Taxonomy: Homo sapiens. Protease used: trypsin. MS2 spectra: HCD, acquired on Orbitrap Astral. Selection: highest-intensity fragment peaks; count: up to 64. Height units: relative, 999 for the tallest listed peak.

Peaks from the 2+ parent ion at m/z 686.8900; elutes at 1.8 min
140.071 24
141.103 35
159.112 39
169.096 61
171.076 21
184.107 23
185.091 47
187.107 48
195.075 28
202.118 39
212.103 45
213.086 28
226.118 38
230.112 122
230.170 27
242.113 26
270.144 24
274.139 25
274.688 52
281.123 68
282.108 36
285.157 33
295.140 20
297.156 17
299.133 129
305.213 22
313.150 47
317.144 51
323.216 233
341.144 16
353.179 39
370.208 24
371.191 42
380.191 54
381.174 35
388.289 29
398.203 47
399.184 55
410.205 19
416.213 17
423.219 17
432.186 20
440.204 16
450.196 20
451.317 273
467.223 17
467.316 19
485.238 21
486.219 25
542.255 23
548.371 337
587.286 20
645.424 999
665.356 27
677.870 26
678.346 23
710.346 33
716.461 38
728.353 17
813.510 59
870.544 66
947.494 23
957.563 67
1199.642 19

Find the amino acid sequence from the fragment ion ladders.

The 2+ precursor at m/z 686.8900 corresponds to a neutral mass of 1371.765 Da.

Start at 19.018 (water plus a proton) and follow the y series from the C-terminus:
y1 451.317: +432.299 = K(+304.21)
y2 548.371: +97.054 = P
y3 645.424: +97.053 = P
y4 716.461: +71.037 = A
y5 813.510: +97.049 = P
y7 957.563: +144.053 = a mass that would fit G + S
Gap between the last y ion and the whole peptide (MH+): 415.21 = a gap, not read here

b series, N-terminal residue first, counted from a proton (1.007):
b2 230.112: +229.105 = a mass that would fit Q + T
b3 317.144: +87.032 = S
b4 416.213: +99.069 = V
b ion 728.353: +312.140 = a gap, not read here
Last b ion to whole peptide (MH+, less water): 626.41 = a gap, not read here

Partial sequence: {229.105}SV{144.053}PAPPK(+304.21).

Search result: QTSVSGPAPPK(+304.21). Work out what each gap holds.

229.105 Da is QT, whose residues add up to 229.106.
144.053 Da is SG, whose residues add up to 144.053.
Total: 1371.768 Da calculated, 1371.765 Da from the precursor.

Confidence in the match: 99%
Matched peaks: 141.103 = int. PA-CO; 159.112 = int. SV-CO; 169.096 = int. PA; 187.107 = int. SV; 202.118 = a2; 212.103 = b2-H2O; 213.086 = b2-NH3; 226.118 = int. GPA; 230.112 = b2; 242.113 = int. SGP; 274.139 = int. SVS; 299.133 = b3-H2O; 305.213 = whole tag; 313.150 = int. SGPA; 317.144 = b3; 398.203 = b4-H2O; 399.184 = b4-NH3; 416.213 = b4; 451.317 = y1; 485.238 = b5-H2O; 486.219 = b5-NH3; 542.255 = b6-H2O; 548.371 = y2; 645.424 = y3; 710.346 = b8-H2O; 716.461 = y4; 728.353 = b8; 813.510 = y5; 957.563 = y7